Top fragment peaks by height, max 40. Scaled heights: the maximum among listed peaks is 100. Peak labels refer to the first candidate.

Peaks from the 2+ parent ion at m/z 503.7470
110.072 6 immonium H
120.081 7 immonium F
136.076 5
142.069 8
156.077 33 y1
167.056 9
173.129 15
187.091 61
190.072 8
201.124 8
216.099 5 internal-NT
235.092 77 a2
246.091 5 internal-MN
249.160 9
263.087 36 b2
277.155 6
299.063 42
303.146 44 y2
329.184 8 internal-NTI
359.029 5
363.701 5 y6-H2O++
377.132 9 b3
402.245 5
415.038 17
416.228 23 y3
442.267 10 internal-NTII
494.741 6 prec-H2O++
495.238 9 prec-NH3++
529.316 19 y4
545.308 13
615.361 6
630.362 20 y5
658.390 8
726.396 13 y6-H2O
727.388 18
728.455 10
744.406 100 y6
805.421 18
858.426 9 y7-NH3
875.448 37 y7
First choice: MMNTIIFH
Est. probability: 99%
Next best: none in contention
Mods: none
Molecular formula: C45H71N11O11S2
Precursor mass error: +1.8 ppm
Matched intensity: 64%
Cleavages seen: 7 of 7
Organism: Homo sapiens
Observed mass: 1005.479 Da

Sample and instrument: The specimen is from Homo sapiens. How were the ions fragmented? By HCD.